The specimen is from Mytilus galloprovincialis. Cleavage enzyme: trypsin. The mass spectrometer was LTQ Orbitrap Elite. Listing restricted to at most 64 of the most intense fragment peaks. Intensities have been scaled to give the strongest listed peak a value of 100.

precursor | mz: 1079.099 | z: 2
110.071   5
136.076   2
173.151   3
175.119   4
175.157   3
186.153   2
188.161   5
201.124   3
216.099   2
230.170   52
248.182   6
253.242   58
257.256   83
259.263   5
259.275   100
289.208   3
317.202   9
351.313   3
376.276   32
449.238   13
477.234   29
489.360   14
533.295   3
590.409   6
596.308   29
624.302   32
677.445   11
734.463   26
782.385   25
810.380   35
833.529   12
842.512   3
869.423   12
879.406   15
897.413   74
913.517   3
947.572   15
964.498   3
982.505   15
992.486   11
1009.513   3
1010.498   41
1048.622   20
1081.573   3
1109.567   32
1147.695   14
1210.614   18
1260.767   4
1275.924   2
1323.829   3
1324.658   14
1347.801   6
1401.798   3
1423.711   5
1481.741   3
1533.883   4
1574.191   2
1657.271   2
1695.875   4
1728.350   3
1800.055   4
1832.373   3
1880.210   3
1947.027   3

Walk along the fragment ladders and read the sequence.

Precursor (2+) at m/z 1079.099: neutral mass 2156.183 Da.

y ladder from the C-terminus, baseline water + proton = 19.018:
y1 376.276: +357.258 = K(+229.16)
y2 489.360: +113.084 = L/I
y3 590.409: +101.049 = T
y4 677.445: +87.036 = S
y5 734.463: +57.018 = G
y6 833.529: +99.066 = V
y7 947.572: +114.043 = N
y8 1048.622: +101.050 = T
y9 1147.695: +99.073 = V
y10 1260.767: +113.072 = L/I
y11 1347.801: +87.034 = S
y12 1533.883: +186.082 = W
Last y ion to MH+: 623.31 = a gap of unknown composition

b series, N-terminal residue first, counted from a proton (1.007):
b1 317.202: +316.195 = S with the terminal +229.16
b2 477.234: +160.032 = C(+57.02)
b3 624.302: +147.068 = F
b4 810.380: +186.078 = W
b5 897.413: +87.033 = S
b6 1010.498: +113.085 = L/I
b7 1109.567: +99.069 = V
b8 1210.614: +101.047 = T
b9 1324.658: +114.044 = N

Peptide match [TMT6plex]-SC[Carbamidomethyl]FWSIVTNVGSTIK[TMT6plex]; calc. mass 2156.171 Da. Note that the steps do not separate L from I.

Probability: 0.90
Peak assignments: {"b5+": 897.41, "intact tag": 230.17, "b6+": 1010.50, "b4+": 810.38, "y1+": 376.28, "b7+": 1109.57, "b3+": 624.30, "b2+": 477.23, "a3+": 596.31, "y5+": 734.46, "a4+": 782.39, "y8+": 1048.62, "b8+": 1210.61, "a6+": 982.51, "y7+": 947.57, "b5-H2O+": 879.41, "b9+": 1324.66, "y9+": 1147.70, "y2+": 489.36, "a2+": 449.24, "a5+": 869.42, "y6+": 833.53, "b6-H2O+": 992.49, "y4+": 677.45, "b1+": 317.20, "y3+": 590.41, "y11+": 1347.80, "y10+": 1260.77, "y12+": 1533.88, "a1+": 289.21, "a7+": 1081.57, "internal SI": 201.12, "internal TN": 216.10}